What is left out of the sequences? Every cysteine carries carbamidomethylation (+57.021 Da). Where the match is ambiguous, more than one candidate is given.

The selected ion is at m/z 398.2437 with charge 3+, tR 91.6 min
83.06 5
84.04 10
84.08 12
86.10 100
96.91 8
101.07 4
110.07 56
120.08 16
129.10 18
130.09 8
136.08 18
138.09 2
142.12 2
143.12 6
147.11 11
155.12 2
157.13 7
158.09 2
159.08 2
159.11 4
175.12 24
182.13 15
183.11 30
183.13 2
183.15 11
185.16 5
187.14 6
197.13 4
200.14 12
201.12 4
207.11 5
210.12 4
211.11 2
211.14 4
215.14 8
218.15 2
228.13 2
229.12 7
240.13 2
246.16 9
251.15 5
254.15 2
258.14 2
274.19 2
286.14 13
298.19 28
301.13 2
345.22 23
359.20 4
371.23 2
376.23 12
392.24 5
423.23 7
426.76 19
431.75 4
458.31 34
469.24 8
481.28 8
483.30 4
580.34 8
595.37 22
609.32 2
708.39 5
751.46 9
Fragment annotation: y1+ (175.12), y2+ (274.19), y3+ (345.22), y4+ (458.31), y5+ (595.37), y5++ (298.19), y7+ (751.46), y7++ (376.23), y8++ (426.76), y9++ (483.30), b2+ (228.13), y1-NH3+ (158.09), b2-H2O+ (210.12), b2-NH3+ (211.11), b5-H2O+ (481.28), b6-H2O+ (580.34), b7-H2O++ (359.20), a1+ (101.07), a2+ (200.14), precursor-H2O+++ (392.24), internal-TG (159.08), internal-LT-CO (187.14), internal-LT-H2O (197.13), internal-LT (215.14), internal-TGV-H2O (240.13), internal-HL (251.15), internal-TGV (258.14), internal-VLTG (371.23), imm Q-NH3 (84.04), imm L/I (86.10), imm H (110.07)
Hits:
#1 QVLTGVHLAVR (confidence 99%)
PTMs: none; Calculated monoisotopic mass: 1191.7088 Da; Share of listed intensity explained: 63%; Bond coverage: 8 of 10; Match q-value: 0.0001; Measured neutral mass: 1191.709 Da; Order not fixed by the main ion series: Q1-V2, G5-V6

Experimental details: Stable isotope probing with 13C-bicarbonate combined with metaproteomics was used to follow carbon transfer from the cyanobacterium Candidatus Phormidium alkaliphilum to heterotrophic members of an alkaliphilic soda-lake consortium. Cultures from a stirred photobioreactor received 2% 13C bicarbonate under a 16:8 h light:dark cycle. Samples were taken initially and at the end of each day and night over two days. Cleaved with trypsin. The fragmentation method was HCD, and the measurements were made on Q Exactive.